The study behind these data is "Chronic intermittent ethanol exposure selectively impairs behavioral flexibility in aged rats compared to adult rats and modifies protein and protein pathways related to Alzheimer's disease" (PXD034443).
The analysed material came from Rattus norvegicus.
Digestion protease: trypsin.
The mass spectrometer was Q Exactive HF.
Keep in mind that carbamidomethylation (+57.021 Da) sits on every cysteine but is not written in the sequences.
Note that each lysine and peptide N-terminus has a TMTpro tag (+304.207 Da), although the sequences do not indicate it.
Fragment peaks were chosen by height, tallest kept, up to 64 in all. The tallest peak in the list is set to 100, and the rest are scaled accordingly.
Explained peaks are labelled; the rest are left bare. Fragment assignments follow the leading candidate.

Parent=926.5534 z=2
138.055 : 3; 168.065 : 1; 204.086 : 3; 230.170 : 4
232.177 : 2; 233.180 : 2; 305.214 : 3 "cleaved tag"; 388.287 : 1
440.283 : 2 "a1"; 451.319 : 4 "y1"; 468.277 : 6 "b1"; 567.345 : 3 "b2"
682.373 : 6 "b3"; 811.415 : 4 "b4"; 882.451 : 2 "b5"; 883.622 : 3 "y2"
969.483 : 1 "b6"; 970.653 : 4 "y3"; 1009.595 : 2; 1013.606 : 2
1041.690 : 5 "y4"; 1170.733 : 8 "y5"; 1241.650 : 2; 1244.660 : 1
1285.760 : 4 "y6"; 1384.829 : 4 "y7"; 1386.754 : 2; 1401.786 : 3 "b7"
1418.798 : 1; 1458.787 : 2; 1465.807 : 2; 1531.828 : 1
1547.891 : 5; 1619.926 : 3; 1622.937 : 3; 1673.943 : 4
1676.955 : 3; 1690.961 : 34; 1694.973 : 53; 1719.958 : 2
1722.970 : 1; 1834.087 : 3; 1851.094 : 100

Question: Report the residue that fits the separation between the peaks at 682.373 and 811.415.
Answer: Observed difference: 129.042. Matching residue: glutamate (E). Residue mass: 129.043.

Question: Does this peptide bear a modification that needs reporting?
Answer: No, none.

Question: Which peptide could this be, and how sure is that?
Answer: YVDEASKK
Est. probability: 0.99
Could also be: none close

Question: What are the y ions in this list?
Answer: y1, y2, y3, y4, y5, y6 and y7.

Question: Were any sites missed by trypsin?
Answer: Uncut after K7; total 1.